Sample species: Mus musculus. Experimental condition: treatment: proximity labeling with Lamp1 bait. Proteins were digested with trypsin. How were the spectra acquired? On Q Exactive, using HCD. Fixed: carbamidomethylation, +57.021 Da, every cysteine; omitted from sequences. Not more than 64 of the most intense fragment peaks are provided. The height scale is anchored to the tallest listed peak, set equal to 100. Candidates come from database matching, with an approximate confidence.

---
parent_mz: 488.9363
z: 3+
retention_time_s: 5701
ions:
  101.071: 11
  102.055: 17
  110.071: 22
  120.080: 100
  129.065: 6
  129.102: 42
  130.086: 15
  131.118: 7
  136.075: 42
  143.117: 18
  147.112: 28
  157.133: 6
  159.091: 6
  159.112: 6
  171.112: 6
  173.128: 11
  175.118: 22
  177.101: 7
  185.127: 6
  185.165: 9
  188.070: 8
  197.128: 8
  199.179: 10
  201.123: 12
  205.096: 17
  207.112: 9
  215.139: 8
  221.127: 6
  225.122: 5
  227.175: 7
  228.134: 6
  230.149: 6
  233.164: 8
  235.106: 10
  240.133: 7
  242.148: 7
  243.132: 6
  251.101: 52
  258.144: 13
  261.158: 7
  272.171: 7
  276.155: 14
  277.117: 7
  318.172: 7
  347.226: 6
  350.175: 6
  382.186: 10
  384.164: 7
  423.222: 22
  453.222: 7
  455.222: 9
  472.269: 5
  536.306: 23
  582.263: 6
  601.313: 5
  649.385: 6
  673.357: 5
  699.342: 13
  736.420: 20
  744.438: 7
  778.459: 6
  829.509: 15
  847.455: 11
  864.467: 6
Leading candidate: TKELEQSLLFEK
Match confidence: 99%
Modified residues: none
Calculated monoisotopic mass: 1463.7872 Da
Mass error: -0.1 ppm
Matched intensity: 42%
Backbone bonds with an ion: 9 of 11
Protein match: CAP-GLY domain containing linker protein 1 (Clip1, F8WIA1)
Taxon: Mus musculus
Residues the ladder does not order: T1-K2, E3-L4
Ions assigned: 101.071 imm. Q; 102.055 imm. E; 120.080 imm. F; 129.102 y1-H2O; 130.086 y1-NH3; 147.112 y1; 230.149 b2; 258.144 y2-H2O; 276.155 y2; 423.222 y3; 472.269 b4; 536.306 y4; 601.313 b5; 649.385 y5; 736.420 y6; 847.455 y7-NH3; 864.467 y7